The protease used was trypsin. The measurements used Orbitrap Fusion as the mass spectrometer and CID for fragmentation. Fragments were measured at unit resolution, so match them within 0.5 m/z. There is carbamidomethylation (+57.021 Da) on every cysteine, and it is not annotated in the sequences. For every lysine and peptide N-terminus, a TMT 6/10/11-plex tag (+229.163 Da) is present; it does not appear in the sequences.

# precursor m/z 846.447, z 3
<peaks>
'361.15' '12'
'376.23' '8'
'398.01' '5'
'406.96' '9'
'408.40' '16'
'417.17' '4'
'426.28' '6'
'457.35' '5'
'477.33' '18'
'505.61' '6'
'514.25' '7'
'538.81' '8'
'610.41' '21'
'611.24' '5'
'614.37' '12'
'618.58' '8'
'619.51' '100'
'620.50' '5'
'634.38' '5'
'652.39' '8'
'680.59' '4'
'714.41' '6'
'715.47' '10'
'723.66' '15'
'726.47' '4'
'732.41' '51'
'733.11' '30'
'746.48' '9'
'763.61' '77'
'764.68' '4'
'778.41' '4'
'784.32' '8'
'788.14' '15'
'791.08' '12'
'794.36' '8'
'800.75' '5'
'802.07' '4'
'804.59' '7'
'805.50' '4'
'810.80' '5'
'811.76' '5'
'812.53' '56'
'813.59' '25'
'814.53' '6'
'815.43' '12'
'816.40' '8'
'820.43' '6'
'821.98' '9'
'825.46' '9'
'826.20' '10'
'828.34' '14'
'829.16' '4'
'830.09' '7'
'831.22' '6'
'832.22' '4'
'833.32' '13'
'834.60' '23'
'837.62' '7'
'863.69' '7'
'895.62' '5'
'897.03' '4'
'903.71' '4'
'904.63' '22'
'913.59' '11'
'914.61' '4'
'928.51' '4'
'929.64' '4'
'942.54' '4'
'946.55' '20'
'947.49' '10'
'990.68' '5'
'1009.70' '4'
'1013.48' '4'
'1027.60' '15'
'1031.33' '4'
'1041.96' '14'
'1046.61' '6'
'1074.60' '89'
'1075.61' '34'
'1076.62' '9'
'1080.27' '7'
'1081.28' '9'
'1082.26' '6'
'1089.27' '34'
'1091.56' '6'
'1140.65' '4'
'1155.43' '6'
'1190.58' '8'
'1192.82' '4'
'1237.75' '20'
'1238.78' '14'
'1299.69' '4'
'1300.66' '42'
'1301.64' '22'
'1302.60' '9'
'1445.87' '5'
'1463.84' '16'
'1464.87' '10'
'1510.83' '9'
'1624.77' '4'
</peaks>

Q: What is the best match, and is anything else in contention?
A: MPCQSLQPEPINTPTHTK
Confidence: 99%

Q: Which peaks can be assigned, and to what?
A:
376.23,y1
477.33,y2
614.37,y3
715.47,y4
812.53,y5
406.96,y5++
913.59,y6
457.35,y6++
1027.60,y7
1140.65,y8
1237.75,y9
619.51,y9++
1463.84,y11
732.41,y11++
1089.27,y17++
361.15,b1
746.48,b4
833.32,b5
946.55,b6
1074.60,b7
1300.66,b9
1510.83,b11
1624.77,b12
895.62,y6-H2O
1009.70,y7-H2O
610.41,y9-H2O++
1445.87,y11-H2O
723.66,y11-H2O++
815.43,b5-H2O
928.51,b6-H2O
1046.61,a7
813.59,y5 iso1
914.61,y6 iso1
947.49,b6 iso1
1075.61,b7 iso1
1238.78,y9 iso1
1301.64,b9 iso1
1464.87,y11 iso1

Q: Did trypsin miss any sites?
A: No, none.

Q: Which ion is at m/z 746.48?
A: The annotation at m/z 746.48 is b4, which stands for the first 4 residues (MPCQ), charge 1+.

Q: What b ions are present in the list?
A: b1, b4, b5, b6, b7, b9, b11 and b12.

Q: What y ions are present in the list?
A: y1, y2, y3, y4, y5, y6, y7, y8, y9, y11 and y17.